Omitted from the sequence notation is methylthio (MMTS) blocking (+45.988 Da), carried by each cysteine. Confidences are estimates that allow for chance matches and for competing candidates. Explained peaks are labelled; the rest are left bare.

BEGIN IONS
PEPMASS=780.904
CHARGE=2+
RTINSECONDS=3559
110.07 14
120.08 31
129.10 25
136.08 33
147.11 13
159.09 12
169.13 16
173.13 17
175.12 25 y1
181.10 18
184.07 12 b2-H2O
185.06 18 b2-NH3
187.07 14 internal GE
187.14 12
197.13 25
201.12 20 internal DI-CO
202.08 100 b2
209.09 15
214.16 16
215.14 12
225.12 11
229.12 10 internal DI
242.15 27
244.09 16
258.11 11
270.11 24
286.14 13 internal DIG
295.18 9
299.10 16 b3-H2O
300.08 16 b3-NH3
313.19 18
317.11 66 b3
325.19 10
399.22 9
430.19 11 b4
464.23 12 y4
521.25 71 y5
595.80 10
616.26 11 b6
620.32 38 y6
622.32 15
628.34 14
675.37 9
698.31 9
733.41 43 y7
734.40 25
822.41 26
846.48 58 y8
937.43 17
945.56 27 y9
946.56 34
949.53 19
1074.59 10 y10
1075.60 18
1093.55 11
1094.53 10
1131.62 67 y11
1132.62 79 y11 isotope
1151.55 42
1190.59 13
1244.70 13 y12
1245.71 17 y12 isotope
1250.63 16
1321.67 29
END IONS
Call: NSDIGEVLLVGGMTR
Conf.: 99%
Elemental formula: C65H113N19O23S
Calculated monoisotopic mass: 1559.7977 Da
Share of listed intensity explained: 52%
Cleavages seen: 11 of 14
Protein match: Heat shock 70 kDa protein cognate 5 isoform X1 (LOC103513529, A0A1S4EGT6)
Organism: Diaphorina citri

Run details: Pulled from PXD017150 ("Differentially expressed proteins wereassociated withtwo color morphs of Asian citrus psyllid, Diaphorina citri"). The sample was taken from Diaphorina citri. The peptides result from digestion with trypsin. The experiment used Q Exactive as its mass spectrometer.